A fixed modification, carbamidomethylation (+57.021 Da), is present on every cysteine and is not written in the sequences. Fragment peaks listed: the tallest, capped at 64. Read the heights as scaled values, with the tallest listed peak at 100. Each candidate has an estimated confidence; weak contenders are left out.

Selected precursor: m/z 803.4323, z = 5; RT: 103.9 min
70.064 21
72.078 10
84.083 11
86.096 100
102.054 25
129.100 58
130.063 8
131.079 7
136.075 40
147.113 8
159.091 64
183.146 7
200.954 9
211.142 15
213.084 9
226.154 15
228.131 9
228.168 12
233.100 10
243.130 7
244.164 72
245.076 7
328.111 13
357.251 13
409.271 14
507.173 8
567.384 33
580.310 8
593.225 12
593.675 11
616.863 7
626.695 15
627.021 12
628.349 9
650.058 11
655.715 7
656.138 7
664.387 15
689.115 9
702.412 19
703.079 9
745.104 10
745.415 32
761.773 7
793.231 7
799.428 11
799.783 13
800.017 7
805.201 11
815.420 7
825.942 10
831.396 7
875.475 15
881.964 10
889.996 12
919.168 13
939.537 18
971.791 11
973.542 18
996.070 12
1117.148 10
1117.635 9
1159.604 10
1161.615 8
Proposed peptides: {"KVPVLVHHDKPLAESQVILEYIDETWENYPILPK": "90%"}
PTMs: none
Elemental formula: C188H290N44O53
Error: -2.5 ppm
Cleavages seen: 12 of 33
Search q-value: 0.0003
Peaks accounted for:
- 86.10: imm(L/I)
- 244.16: y2
- 159.09: imm(W)
- 136.08: imm(Y)
- 567.38: y5
- 102.05: imm(E)
- 70.06: imm(P)
- 939.54: b17²⁺
- 973.54: y8
- 626.70: b17³⁺
- 875.48: b23³⁺
- 226.15: y2-H2O
- 664.39: b18³⁺
- 211.14: b2-NH3
- 357.25: y3
- 890.00: b16²⁺
- 996.07: b18²⁺
- 228.17: b2
- 593.68: b16³⁺
- 1117.15: b20²⁺
- 745.10: b20³⁺
- 1159.60: y9
- 72.08: imm(V)
- 147.11: y1
- 580.31: y9²⁺
- 616.86: b11-H2O²⁺
- 245.08: internal DE
- 800.02: precursor-NH3⁵⁺

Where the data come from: The sample analysed here came from Morus alba. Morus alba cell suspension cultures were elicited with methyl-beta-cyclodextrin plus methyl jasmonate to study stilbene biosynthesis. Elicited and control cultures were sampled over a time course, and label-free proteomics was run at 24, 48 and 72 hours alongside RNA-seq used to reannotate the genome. The protein sample was treated with trypsin for digestion. The measurements used 6550 iFunnel Q-TOF LC/MS as the mass spectrometer and CID for fragmentation.